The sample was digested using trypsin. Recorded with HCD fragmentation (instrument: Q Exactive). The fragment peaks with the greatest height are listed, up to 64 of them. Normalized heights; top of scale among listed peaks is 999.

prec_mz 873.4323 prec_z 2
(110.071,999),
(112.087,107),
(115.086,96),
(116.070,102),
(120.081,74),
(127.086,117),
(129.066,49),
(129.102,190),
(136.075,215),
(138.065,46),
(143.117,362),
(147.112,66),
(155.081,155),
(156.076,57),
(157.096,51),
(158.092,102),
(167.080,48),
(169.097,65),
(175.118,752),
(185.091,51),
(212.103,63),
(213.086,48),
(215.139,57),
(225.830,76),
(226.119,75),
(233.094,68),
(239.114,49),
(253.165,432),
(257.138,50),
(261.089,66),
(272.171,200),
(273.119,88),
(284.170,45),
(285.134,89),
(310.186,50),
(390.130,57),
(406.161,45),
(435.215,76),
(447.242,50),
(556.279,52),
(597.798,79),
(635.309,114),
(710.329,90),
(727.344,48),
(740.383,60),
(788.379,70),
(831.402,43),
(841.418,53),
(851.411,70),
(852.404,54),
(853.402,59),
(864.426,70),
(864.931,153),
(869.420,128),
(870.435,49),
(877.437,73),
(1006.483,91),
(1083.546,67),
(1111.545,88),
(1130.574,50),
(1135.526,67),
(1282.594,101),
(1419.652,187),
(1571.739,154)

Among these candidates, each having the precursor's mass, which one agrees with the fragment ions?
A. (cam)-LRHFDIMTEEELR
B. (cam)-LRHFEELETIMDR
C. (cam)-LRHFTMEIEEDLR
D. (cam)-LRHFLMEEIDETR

B, sequence (cam)-LRHFEELETIMDR. Matched b and y ions stand at 7 for A, 15 for B, 7 for C and 7 for D.

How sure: very likely
Fragment ions: immonium H = 110.071, immonium R-NH3 = 112.087, immonium F = 120.081, a1 = 143.117, y1-NH3 = 158.092, y1 = 175.118, int(TI) = 215.139, int(HF-CO) = 257.138, y2-NH3 = 273.119, int(HF) = 285.134, b2-NH3 = 310.186, int(FEE) = 406.161, b6^2 = 435.215, b3-NH3 = 447.242, b8^2 = 556.279, b9-H2O^2 = 597.798, y5 = 635.309, y11^2 = 710.329, b5 = 740.383, y12^2 = 788.379, b6-H2O = 851.411, b6-NH3 = 852.404, b6-NH3 isotope = 853.402, precursor-H2O^2 = 864.426, b6 = 869.420, y7 = 877.437, y8 = 1006.483, b8 = 1111.545, y9 = 1135.526, y10 = 1282.594, y11 = 1419.652, b12 = 1571.739